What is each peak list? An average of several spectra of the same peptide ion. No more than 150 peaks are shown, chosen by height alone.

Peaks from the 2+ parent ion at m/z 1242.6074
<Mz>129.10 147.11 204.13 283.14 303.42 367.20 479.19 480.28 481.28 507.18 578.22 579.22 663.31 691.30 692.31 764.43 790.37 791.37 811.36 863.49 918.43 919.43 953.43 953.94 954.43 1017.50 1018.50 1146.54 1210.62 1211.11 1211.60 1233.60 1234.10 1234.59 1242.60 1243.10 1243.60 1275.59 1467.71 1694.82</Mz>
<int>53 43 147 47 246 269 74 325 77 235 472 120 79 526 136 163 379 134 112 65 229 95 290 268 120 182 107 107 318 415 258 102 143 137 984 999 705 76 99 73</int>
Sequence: Q[Gln->pyro-Glu]EEHAIVQVEEM[Oxidation]QAVNAVLYGK
Confidence in the match: 99%
Close rivals: none
Elemental formula: C108H170N28O37S
Calculated monoisotopic mass: 2483.2002 Da
Intensity explained: 97%
Cleavages seen: 15 of 21
Residues the ladder does not order: Q1-H4, M12-A14, N16-A17
Labelled peaks: 129.10 [y(1)-H2O], 147.11 [y(1)], 204.13 [y(2)], 367.20 [y(3)], 479.19 [a(4)], 480.28 [y(4)], 481.28 [y(4) isotope], 507.18 [b(4)], 578.22 [b(5)], 579.22 [b(5) isotope], 663.31 [a(6)], 691.30 [b(6)], 692.31 [b(6) isotope], 764.43 [y(7)], 790.37 [b(7)], 791.37 [b(7) isotope], 811.36 [b(14)++], 863.49 [y(8)], 918.43 [b(8)], 919.43 [b(8) isotope], 953.43 [b(17)++], 953.94 [b(17)++ isotope], 954.43 [b(17)++ 2nd isotope], 1017.50 [b(9)], 1018.50 [b(9) isotope], 1146.54 [b(10)], 1210.62 [precursor-CH4SO++], 1211.11 [precursor-CH4SO++ isotope], 1211.60 [precursor-CH4SO++ 2nd isotope], 1233.60 [precursor-H2O++], 1234.10 [precursor-H2O++ isotope], 1234.59 [precursor-H2O++ 2nd isotope], 1242.60 [precursor++], 1243.10 [precursor++ isotope], 1243.60 [precursor++ 2nd isotope], 1275.59 [b(11)], 1467.71 [y(13)], 1694.82 [y(15)]

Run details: Taxonomy: Escherichia coli. Fragmentation: HCD.